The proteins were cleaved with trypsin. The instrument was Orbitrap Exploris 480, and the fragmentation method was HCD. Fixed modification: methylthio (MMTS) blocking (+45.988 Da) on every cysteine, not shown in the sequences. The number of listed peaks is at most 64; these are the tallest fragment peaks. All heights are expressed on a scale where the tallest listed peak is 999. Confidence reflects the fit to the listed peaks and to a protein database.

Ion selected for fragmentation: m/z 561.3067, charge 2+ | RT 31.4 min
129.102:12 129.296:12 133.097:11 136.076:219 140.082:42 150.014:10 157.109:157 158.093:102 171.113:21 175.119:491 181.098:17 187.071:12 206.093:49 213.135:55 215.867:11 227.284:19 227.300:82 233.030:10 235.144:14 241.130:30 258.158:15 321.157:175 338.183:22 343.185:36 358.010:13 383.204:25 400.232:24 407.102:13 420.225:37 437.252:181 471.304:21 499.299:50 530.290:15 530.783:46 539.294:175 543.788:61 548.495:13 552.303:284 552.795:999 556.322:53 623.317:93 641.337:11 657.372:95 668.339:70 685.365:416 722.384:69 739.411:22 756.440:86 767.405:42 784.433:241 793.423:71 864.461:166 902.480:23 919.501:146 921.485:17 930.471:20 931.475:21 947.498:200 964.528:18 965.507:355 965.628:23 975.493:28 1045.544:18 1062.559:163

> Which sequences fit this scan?
RTAAVGEVYR - 99%

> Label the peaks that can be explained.
552.80: precursor-NH3++
175.12: y(1)
685.37: b(7)
965.51: y(9)
552.30: precursor-H2O++
784.43: b(8)
136.08: imm Y
947.50: b(9)
437.25: y(3)
539.29: b(6)-NH3
321.16: y(2)-NH3
864.46: y(8)
157.11: y(1)-H2O
919.50: a(9)
158.09: y(1)-NH3
657.37: a(7)
623.32: y(5)
756.44: a(8)
793.42: y(7)
668.34: b(7)-NH3
722.38: y(6)
556.32: b(6)
499.30: b(5)
767.41: b(8)-NH3
420.23: y(3)-NH3
343.19: b(7)++
241.13: b(2)-NH3
383.20: b(4)-NH3
400.23: b(4)
338.18: y(2)
471.30: a(5)
171.11: internal AV
931.48: b(9)-NH3 isotope
930.47: b(9)-NH3
258.16: b(2)
187.07: internal GE

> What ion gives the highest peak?
Peak m/z 552.795 -> precursor-NH3++: the whole peptide after loss of ammonia.

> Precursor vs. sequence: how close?
The calculated value is m/z 561.3067, and the resulting error is -0.1 ppm.